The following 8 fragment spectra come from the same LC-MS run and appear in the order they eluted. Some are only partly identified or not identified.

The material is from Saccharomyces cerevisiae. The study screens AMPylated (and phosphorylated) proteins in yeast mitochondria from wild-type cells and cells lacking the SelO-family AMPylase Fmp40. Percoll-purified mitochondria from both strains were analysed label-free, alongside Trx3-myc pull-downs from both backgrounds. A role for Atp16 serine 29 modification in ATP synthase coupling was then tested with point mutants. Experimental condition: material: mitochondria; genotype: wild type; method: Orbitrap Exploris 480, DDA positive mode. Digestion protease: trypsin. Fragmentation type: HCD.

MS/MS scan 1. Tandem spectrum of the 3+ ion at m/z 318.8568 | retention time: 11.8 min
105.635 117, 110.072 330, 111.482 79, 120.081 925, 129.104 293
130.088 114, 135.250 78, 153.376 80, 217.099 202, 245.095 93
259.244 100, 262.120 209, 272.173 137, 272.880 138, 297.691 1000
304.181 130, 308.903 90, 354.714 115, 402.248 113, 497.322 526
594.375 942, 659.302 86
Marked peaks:
- y2, 272.173
- y4, 497.322
- y5, 594.375
- y5++, 297.691
- y6++, 354.714
- int(FN), 262.120
- immonium F, 120.081
Suggested sequence: VFNPPKPR, probability 99%

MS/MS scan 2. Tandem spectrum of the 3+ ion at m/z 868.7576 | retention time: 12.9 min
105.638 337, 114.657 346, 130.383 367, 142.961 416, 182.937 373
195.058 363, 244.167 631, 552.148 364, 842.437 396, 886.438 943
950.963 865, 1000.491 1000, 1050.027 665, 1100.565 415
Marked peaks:
- y2, 244.167
- y16++, 886.438
- y17++, 950.963
- y18++, 1000.491
- y19++, 1050.027
- y20++, 1100.565
Suggested sequence: TSTNTVVEGPDSDERKDIGDDKPK as its M+1 isotope, probability 60%

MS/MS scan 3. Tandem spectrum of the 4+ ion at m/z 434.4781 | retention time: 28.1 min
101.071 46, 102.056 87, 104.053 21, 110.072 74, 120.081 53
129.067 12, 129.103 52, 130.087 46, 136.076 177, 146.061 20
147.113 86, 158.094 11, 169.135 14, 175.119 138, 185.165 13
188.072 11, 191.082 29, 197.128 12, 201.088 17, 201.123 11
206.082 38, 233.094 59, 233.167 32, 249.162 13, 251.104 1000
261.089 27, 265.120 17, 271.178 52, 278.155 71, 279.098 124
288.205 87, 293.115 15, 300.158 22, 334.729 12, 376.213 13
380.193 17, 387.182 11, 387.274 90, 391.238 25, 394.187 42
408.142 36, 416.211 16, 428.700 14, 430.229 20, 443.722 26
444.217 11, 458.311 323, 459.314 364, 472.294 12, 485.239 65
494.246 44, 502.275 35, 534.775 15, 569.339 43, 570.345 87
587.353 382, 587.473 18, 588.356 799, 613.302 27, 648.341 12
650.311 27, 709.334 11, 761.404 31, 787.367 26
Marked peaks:
- y1, 147.113
- y2, 278.155
- y3, 391.238
- y5, 648.341
- b5, 650.311
- b6, 787.367
- b6++, 394.187
- b7++, 443.722
- b8++, 494.246
- y1-H2O, 129.103
- y1-NH3, 130.087
- y4-NH3, 502.275
- b8-H2O++, 485.239
- b9-H2O++, 534.775
- a2, 233.167
- immonium Q, 101.071
- immonium E, 102.056
- immonium M, 104.053
- immonium H, 110.072
- immonium F, 120.081
Suggested sequence: IFHDHHVTVEQLMK as its M+1 isotope, probability 90%

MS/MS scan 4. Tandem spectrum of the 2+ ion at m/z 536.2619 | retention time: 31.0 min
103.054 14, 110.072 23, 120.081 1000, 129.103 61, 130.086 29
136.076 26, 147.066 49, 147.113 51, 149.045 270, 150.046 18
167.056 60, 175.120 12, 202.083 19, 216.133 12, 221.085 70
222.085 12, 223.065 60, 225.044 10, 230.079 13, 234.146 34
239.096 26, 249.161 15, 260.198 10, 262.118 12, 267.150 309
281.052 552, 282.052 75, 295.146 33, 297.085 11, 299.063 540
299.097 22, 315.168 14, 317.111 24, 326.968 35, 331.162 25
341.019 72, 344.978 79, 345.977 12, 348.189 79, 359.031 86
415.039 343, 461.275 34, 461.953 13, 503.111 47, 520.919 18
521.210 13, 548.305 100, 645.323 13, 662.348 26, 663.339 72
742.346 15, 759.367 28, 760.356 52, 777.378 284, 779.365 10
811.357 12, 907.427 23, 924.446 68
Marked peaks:
- y1, 147.113
- y2, 234.146
- y3, 348.189
- y4, 461.275
- y5, 548.305
- y6, 663.339
- y7, 777.378
- y8, 924.446
- b2, 295.146
- y1-H2O, 129.103
- y1-NH3, 130.086
- y2-H2O, 216.133
- y3-NH3, 331.162
- y6-H2O, 645.323
- y7-H2O, 759.367
- y7-NH3, 760.356
- y8-NH3, 907.427
- a2, 267.150
- int(NS), 202.083
- int(NN(deam)), 230.079
- int(FN), 262.118
- int(SLN), 315.168
- int(NN(deam)S), 317.111
- immonium F, 120.081
Suggested sequence: FFNN(deam)SLNSK, probability 70%; FFN(deam)NSLNSK, probability 30%

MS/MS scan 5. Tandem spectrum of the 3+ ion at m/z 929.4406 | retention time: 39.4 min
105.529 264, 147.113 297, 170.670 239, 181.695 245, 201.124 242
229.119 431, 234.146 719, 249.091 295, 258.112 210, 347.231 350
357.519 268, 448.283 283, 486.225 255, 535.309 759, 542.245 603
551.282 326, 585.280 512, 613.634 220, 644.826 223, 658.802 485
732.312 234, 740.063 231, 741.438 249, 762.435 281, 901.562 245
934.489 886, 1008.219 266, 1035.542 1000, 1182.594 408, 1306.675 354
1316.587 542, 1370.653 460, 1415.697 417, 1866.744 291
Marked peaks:
- y1, 147.113
- y2, 234.146
- y3, 347.231
- y4, 448.283
- y5, 535.309
- y7, 762.435
- y9, 934.489
- y10, 1035.542
- y13, 1370.653
- b2, 229.119
- b4, 486.225
- b5, 585.280
- b11, 1316.587
- b11++, 658.802
- a2, 201.124
- int(TM(ox)), 249.091
Suggested sequence: IDEQVEKDETEVSTM(ox)TGDNISTLSK as its M+1 isotope, probability 99%

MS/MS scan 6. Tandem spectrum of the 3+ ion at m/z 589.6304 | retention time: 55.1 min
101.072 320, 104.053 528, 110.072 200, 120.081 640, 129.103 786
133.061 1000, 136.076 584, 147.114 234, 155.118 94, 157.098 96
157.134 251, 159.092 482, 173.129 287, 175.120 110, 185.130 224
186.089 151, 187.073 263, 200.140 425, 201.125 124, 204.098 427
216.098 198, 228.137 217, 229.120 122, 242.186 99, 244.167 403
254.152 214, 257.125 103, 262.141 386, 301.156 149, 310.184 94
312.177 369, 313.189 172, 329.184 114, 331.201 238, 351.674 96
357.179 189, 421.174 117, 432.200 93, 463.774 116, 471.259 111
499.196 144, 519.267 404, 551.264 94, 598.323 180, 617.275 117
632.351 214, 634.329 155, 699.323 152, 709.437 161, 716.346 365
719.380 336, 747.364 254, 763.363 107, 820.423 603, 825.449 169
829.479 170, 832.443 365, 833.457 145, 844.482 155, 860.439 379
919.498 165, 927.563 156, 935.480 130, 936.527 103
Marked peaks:
- y1, 147.114
- y2, 244.167
- y3, 331.201
- y5, 519.267
- y6, 632.351
- y7, 719.380
- y8, 820.423
- y9, 919.498
- b2, 201.125
- b3, 329.184
- b7, 716.346
- y1-H2O, 129.103
- y3-H2O, 313.189
- y3-H2O++, 157.098
- b7-NH3, 699.323
- a2, 173.129
- int(ANA), 257.125
- immonium Q, 101.072
- immonium M, 104.053
Suggested sequence: VTQMANAMVTSLGMSPK as its M+1 isotope, probability 99%

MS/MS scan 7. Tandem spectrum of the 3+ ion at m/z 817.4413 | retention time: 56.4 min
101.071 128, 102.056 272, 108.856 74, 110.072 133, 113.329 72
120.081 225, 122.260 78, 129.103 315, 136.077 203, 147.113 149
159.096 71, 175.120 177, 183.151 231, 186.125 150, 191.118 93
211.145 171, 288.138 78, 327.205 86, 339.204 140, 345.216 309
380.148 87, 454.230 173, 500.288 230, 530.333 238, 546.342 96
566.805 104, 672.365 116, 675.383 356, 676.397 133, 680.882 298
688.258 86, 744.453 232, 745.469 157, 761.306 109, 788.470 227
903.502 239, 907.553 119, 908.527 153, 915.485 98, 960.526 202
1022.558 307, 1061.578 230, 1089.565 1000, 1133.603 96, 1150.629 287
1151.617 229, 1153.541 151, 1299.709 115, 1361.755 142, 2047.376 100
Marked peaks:
- y1, 147.113
- y3, 345.216
- y5, 530.333
- y9, 1022.558
- y10, 1150.629
- y12++, 680.882
- b4, 546.342
- b5, 675.383
- b6, 788.470
- b7, 903.502
- b8, 960.526
- b9, 1089.565
- b11, 1299.709
- y1-H2O, 129.103
- y3-H2O, 327.205
- y10-NH3, 1133.603
- y10-H2O++, 566.805
- y12-NH3++, 672.365
- int(PL-CO), 183.151
- int(GK), 186.125
- int(PL), 211.145
- int(PLQ), 339.204
- int(DYT), 380.148
- int(PLQD), 454.230
- immonium Q, 101.071
- immonium E, 102.056
- immonium Y, 136.077
Suggested sequence: RLYLELN(deam)GEPLQDYTLGKPTK as its M+1 isotope, probability 90%

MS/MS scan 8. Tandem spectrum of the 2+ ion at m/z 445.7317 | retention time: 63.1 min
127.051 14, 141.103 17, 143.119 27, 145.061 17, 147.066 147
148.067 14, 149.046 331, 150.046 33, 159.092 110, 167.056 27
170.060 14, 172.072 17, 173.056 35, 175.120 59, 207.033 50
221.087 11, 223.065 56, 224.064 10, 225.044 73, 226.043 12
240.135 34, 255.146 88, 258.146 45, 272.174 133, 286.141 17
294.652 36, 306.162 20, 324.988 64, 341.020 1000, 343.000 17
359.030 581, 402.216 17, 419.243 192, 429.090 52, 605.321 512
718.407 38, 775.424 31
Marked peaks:
- y1, 175.120
- y2, 272.174
- y3, 419.243
- y4, 605.321
- y5, 718.407
- y6, 775.424
- b2, 173.056
- b3, 286.141
- y2-NH3, 255.146
- y3-NH3, 402.216
- y4-NH3++, 294.652
- a2, 145.061
- a3, 258.146
- immonium W, 159.092
Suggested sequence: N(deam)GIWFPR, probability 99%